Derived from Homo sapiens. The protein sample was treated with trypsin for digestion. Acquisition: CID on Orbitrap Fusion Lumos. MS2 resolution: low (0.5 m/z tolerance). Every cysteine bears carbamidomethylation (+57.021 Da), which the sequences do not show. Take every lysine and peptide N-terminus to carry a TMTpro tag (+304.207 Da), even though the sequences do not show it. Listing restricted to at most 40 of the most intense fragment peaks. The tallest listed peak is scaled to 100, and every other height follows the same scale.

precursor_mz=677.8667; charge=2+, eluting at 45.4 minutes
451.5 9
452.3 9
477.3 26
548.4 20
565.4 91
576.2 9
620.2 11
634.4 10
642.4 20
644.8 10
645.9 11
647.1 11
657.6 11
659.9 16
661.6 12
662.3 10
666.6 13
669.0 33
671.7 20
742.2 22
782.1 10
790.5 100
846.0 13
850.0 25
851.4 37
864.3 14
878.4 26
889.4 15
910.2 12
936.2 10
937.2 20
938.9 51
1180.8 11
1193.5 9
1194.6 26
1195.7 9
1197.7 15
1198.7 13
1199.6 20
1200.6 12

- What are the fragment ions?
  b2+ = 477.3, a3+ = 548.4, y4+ = 565.4, b3+ = 576.2, y5-H2O+ = 662.3, prec-H2O++ = 669.0, b5+ = 790.5, y7+ = 878.4, b6+ = 889.4

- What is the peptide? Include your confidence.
  GDVVDVYQR, high